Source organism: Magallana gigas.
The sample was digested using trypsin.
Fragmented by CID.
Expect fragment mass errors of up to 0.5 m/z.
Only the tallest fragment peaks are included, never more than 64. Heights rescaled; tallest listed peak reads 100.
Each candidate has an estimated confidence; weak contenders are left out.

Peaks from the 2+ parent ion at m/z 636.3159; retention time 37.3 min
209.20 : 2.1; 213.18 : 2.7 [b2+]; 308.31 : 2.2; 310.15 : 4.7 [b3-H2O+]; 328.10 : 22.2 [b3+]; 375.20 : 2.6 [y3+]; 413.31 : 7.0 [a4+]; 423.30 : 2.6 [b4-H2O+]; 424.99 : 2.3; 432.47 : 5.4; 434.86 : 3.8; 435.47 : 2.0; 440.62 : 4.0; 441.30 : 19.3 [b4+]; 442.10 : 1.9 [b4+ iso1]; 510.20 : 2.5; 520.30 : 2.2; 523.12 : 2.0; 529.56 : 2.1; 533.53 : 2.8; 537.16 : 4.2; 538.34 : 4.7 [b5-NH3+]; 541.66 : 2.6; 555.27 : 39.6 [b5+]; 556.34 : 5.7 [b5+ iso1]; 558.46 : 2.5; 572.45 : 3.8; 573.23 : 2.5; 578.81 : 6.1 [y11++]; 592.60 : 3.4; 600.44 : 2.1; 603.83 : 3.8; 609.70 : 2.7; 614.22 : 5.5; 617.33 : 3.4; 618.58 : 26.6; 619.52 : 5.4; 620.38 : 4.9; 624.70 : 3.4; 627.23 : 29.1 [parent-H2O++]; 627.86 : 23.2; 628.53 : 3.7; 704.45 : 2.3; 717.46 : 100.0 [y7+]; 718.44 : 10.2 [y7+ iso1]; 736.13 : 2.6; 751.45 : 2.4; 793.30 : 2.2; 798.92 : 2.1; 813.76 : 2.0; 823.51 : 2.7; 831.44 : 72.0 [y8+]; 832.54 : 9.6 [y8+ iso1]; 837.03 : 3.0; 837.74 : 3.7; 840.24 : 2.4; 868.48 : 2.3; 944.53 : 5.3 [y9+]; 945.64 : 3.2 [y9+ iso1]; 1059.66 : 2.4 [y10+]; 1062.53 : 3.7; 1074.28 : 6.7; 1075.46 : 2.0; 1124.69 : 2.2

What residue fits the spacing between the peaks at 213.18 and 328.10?
Here the gap is 114.92, a match for aspartate (D) with its residue mass of 115.03.

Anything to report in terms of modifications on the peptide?
No, none to report.

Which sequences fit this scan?
* DPDLNPSTGSLR, probability 0.99

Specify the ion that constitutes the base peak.
The ion y7+ accounts for m/z 717.46: the last 7 residues (PSTGSLR), charge 1+.

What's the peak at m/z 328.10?
The peak at m/z 328.10 comes from b3+, that is, the first 3 residues (DPD), charge 1+.

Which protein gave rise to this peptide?
Cadherin domain-containing protein (A0A8W8I371), residues 1692 to 1703.

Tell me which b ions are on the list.
b2, b3, b4 and b5.